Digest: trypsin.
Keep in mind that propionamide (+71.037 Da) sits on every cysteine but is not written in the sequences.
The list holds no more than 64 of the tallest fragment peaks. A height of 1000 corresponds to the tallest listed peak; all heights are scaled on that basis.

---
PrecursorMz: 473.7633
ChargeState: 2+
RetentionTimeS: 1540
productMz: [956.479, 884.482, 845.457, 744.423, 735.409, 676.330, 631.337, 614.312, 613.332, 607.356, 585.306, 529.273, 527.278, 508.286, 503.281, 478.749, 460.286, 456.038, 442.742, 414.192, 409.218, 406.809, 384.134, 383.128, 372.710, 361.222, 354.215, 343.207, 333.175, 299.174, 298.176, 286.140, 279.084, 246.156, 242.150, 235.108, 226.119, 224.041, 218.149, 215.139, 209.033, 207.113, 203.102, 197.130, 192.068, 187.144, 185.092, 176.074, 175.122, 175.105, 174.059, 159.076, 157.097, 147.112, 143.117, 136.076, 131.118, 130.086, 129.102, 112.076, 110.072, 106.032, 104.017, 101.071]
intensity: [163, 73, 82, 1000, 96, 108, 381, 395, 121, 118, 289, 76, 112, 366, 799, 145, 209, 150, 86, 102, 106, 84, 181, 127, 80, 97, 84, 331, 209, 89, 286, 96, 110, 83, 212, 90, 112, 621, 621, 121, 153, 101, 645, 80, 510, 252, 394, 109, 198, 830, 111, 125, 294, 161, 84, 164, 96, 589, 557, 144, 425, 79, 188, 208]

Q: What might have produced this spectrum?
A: TTLQGLDAK
Conf.: 0.99

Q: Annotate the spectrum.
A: imm. Q 101.071, y1-H2O 129.102, y1-NH3 130.086, y1 147.112, a2 175.105, b2-H2O 185.092, int. TL-CO 187.144, int. TL-H2O 197.130, b2 203.102, int. TL 215.139, y2 218.149, int. LQ 242.150, int. GLD 286.140, b3-H2O 298.176, y3 333.175, y7²⁺ 372.710, y5 503.281, y6-H2O 613.332, y6-NH3 614.312, y6 631.337, y7 744.423
Another precursor seems to contribute: KSFTPDHVVYAR (3+, m/z 473.92): y2 246.156, y3 409.218, y4 508.286, y5 607.356, b6 676.330